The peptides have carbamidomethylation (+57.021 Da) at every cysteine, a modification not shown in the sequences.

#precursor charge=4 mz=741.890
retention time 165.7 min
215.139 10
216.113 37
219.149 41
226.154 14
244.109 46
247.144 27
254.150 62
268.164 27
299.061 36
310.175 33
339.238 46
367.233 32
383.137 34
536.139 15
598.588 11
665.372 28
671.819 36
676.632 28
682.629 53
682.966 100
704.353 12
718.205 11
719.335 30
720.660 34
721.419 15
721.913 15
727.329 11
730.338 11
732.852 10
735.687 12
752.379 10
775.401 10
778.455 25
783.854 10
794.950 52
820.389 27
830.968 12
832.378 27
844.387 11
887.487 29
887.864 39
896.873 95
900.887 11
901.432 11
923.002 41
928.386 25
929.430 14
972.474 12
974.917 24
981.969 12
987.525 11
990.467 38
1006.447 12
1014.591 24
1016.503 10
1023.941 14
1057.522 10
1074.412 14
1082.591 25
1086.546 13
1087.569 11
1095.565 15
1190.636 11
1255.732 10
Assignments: {"219.149": "a2", "247.144": "b2", "665.372": "y7", "704.353": "b7", "721.419": "y14²⁺", "775.401": "b8", "778.455": "y8", "794.950": "y15²⁺", "887.487": "y17²⁺", "901.432": "b10-H2O", "923.002": "y18²⁺", "972.474": "b11-H2O", "987.525": "y19²⁺", "1014.591": "y10", "1086.546": "y22-NH3²⁺", "1255.732": "y12"}
Hits:
- FVAESAVAGSAEANAFSVLQHVLGAGPHVK as its M+1 isotope - 90%
Modified residues: none
Monoisotopic mass: 2962.5301 Da
Explained intensity: 23%
Bond coverage: 12 of 29
Protein match: Cytochrome b-c1 complex subunit 2, mitochondrial (UQCRC2, P22695)
Residues: 271-300
Order not fixed by the main ion series: F1-V2, A3-V7, G9-A11, N14-A15, S17-V18, L19-Q20, H21-V22, G24-K30

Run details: Sample origin: Homo sapiens. Sample details: material: colon mucosal biopsy (sigmoid colon); clinical group: healthy; treatment: snap frozen; time: 0 min before stabilization; method: label-free nanoLC-MS/MS, Q Exactive Plus, positive HCD. Fragmentation by HCD.